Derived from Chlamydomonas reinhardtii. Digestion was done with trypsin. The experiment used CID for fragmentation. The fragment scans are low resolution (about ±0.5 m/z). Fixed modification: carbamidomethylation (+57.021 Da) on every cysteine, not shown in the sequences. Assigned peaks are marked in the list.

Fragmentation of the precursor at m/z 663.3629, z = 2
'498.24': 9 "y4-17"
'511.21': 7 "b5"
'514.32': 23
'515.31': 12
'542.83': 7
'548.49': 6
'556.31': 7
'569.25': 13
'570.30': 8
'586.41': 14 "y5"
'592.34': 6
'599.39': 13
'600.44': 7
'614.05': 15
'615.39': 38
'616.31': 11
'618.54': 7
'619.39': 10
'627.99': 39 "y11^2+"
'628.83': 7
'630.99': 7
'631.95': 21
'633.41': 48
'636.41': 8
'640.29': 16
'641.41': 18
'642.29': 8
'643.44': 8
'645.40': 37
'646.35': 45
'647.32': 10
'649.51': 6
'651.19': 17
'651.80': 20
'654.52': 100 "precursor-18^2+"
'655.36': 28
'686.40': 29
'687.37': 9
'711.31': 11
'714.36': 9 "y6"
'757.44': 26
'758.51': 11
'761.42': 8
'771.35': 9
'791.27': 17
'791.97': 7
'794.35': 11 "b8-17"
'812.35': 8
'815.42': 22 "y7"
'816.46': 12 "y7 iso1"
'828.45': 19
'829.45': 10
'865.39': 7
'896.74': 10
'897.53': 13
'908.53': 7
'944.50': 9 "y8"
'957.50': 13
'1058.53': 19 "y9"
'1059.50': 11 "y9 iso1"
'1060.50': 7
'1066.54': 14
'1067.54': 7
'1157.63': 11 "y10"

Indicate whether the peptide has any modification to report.
No, none.

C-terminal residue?
R, arginine.

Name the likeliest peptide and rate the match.
- APVNETQAQVLR, confident

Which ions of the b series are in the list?
b5.

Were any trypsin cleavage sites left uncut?
No, none.

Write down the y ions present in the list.
y5, y6, y7, y8, y9, y10 and y11.

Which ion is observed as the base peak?
m/z 654.52 = precursor-18^2+; the whole peptide after loss of water.